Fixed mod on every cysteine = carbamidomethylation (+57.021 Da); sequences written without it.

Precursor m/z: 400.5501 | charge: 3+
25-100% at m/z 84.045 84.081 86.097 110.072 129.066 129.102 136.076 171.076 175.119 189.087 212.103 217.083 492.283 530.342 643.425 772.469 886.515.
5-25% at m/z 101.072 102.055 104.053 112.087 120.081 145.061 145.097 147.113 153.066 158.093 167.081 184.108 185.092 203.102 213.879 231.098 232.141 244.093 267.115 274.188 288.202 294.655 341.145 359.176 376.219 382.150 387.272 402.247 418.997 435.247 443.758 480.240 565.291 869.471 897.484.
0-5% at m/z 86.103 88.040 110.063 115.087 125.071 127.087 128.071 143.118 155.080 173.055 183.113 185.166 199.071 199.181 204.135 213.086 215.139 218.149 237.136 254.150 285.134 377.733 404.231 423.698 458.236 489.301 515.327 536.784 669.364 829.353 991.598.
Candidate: TDPNEIKNLR
Conf.: secure
Modifications: none; Molecular formula: C50H86N16O18; Calculated monoisotopic mass: 1198.6306 Da; Precursor mass error: -1.8 ppm; Bonds covered: 8 of 9; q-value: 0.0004; Protein's organism: Dreissena polymorpha; Neutral mass: 1198.628 Da; Stretches of unproven order: T1-D2
Explained peaks: 86.097 = imm. L/I; 175.119 = y1; 530.342 = y4; 189.087 = a2; 84.081 = imm. K-NH3; 492.283 = y8^2+; 643.425 = y5; 886.515 = y7; 772.469 = y6; 217.083 = b2; 84.045 = imm. E-H2O; 341.145 = internal PNE; 402.247 = y3; 443.758 = y7^2+; 102.055 = imm. E; 158.093 = y1-NH3; 112.087 = imm. R-NH3; 288.202 = y2; 435.247 = y7-NH3^2+; 88.040 = imm. D; 377.733 = y6-H2O^2+; 199.071 = b2-H2O

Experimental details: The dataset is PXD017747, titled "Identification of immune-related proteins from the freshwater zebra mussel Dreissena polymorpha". The origin of the sample is Dreissena polymorpha. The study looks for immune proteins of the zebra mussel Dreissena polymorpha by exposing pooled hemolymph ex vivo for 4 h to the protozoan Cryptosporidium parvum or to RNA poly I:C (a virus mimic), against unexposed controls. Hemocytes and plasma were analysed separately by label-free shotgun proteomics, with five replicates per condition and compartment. Protease for the digest: trypsin. Measurements were performed with Q Exactive HF as the instrument.